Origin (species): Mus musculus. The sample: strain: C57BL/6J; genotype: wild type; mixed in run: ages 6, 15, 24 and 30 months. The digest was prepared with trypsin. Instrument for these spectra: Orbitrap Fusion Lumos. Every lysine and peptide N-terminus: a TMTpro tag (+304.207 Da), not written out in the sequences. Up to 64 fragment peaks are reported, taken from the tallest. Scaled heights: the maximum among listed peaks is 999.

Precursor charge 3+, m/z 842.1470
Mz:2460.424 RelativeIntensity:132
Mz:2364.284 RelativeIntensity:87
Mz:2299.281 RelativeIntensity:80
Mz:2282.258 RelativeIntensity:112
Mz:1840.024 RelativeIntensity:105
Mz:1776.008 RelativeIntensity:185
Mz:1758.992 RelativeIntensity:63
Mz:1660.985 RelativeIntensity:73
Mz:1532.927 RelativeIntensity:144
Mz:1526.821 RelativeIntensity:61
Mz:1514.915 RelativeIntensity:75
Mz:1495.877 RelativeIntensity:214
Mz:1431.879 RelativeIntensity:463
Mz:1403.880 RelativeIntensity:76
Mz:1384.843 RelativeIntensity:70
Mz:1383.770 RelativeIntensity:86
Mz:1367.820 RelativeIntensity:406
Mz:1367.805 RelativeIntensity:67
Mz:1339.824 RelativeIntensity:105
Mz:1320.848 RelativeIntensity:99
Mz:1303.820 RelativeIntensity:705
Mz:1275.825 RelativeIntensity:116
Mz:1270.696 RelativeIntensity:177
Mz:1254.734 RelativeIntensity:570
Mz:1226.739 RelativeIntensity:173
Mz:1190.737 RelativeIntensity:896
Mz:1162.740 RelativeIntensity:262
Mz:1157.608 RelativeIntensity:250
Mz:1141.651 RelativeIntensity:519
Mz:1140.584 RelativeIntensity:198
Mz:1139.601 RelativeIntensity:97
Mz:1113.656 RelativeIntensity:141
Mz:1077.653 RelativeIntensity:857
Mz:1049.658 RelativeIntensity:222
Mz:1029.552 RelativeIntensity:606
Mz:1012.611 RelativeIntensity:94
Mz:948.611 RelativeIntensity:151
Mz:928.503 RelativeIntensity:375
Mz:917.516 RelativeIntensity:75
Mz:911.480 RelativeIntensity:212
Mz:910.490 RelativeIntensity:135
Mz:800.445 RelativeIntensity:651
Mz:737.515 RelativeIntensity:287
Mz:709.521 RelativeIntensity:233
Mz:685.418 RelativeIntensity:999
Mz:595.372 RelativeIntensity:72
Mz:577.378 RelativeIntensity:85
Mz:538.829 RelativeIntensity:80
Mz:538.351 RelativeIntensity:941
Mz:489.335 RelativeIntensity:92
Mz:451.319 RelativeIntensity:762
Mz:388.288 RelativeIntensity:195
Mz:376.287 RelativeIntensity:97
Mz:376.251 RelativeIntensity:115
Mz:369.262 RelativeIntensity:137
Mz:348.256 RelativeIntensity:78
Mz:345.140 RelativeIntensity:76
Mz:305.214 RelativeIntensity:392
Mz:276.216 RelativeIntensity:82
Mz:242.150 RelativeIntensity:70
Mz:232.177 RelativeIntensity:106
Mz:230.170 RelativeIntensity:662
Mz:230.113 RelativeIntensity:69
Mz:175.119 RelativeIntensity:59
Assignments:
  230.113 int QT
  242.150 int LQ
  305.214 tag ion
  345.140 int TQD
  369.262 b1^2
  451.319 y1
  538.351 y2
  685.418 y3
  709.521 a1
  737.515 b1
  800.445 y4
  910.490 y5-H2O
  911.480 y5-NH3
  928.503 y5
  948.611 b3-CH4SO
  1012.611 b3
  1029.552 y6
  1077.653 b4-CH4SO
  1113.656 a4
  1139.601 y7-H2O
  1140.584 y7-NH3
  1141.651 b4
  1157.608 y7
  1190.737 b5-CH4SO
  1226.739 a5
  1254.734 b5
  1270.696 y8
  1303.820 b6-CH4SO
  1339.824 a6
  1367.820 b6
  1383.770 y9
  1431.879 b7-CH4SO
  1495.877 b7
  1532.927 b8-CH4SO
  1660.985 b9-CH4SO
  1776.008 b10-CH4SO
  1840.024 b10
Sequence: KM(ox)QELLQTQDFSK
Conf.: almost certain
Formula: C93[13C]21H189N21[15N]6O33S
Calculated mass: 2523.4188 Da
Precursor error: +0.1 ppm
Share of listed intensity explained: 79%
Bonds covered: 11 of 12
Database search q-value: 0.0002
From protein: EH domain-containing protein 1 (Ehd1, Q9WVK4)
Residues: 358-370
Organism: Mus musculus
Measured neutral mass: 2523.419 Da
Order not fixed by the main ion series: M2-Q3